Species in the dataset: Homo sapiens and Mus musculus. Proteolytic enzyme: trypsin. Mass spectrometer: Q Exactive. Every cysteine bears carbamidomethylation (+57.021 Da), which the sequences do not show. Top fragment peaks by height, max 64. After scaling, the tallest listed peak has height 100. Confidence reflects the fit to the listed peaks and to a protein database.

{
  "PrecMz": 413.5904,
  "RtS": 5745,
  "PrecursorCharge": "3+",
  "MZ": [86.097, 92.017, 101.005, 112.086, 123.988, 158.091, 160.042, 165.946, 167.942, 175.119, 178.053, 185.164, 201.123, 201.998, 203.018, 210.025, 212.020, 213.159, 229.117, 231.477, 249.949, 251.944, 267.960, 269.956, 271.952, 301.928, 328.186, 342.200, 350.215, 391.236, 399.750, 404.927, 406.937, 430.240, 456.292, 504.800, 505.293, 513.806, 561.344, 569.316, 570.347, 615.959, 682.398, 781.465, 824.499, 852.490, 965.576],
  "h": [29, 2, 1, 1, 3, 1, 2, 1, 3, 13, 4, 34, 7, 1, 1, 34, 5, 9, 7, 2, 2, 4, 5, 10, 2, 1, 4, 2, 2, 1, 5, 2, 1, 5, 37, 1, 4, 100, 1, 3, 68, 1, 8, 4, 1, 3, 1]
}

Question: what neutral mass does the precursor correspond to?
With 1.00728 as the proton mass, (m/z − 1.00728) × 3 = 1237.749 Da.

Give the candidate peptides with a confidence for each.
  VLDLVLRSPAR (prob. 0.99)

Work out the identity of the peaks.
86.097: immonium L/I; 112.086: immonium R-NH3; 158.091: y1-NH3+; 175.119: y1+; 185.164: a2+; 201.123: internal-LD-CO; 213.159: b2+; 229.117: internal-LD; 328.186: b3+; 342.200: internal-LDL; 350.215: y6++; 391.236: y7-NH3++; 399.750: y7++; 430.240: y4+; 456.292: y8++; 504.800: y9-H2O++; 505.293: y9-NH3++; 513.806: y9++; 561.344: y10-H2O++; 569.316: y5-NH3+; 570.347: y10++; 682.398: y6-NH3+; 781.465: y7-NH3+

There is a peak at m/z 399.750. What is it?
m/z 399.750 is due to y7++, that is, the last 7 residues (VLRSPAR), charge 2+.

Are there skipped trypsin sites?
Yes: after R7 (1 in all).

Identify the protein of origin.
Clustered mitochondria protein homolog (Cluh, Q5SW19, Mus musculus), residues 794 to 804.

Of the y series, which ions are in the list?
y1, y4, y6, y7, y8, y9 and y10.